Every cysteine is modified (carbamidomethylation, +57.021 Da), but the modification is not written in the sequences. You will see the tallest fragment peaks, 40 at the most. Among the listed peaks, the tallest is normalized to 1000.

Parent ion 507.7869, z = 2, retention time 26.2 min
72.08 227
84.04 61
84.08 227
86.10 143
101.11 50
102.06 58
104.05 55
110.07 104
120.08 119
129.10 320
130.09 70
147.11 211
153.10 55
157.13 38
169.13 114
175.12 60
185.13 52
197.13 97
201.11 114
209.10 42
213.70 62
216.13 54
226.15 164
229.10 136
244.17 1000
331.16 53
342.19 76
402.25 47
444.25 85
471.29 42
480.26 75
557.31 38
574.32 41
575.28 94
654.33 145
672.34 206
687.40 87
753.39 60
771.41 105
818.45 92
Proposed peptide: VPMLSKDPK
Posterior probability: 99%
Close rivals: none
Mods: none
Elemental formula: C45H79N11O13S
Precursor error: +1.3 ppm
Share of listed intensity explained: 78%
Protein: Arginine kinase (DPMN_045310, A0A9D4I1A3)
Position in protein: 340-348
Taxon: Dreissena polymorpha
Neutral mass: 1013.559 Da
Fragment assignments: 147.11 [y1]; 244.17 [y2]; 574.32 [y5]; 687.40 [y6]; 818.45 [y7]; 197.13 [b2]; 771.41 [b7]; 129.10 [y1-H2O]; 130.09 [y1-NH3]; 226.15 [y2-H2O]; 753.39 [b7-H2O]; 169.13 [a2]; 201.11 [int. PM-CO]; 216.13 [int. SK]; 229.10 [int. PM]; 331.16 [int. SKD]; 342.19 [int. PML]; 444.25 [int. LSKD]; 672.34 [int. PMLSKD]; 72.08 [imm V]; 84.08 [imm K-NH3]; 86.10 [imm L/I]; 101.11 [imm K]; 104.05 [imm M]

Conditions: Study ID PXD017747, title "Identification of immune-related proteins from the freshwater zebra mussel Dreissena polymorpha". The material is from Dreissena polymorpha. Proteins were subjected to digestion with trypsin. The mass spectrometer was Q Exactive HF.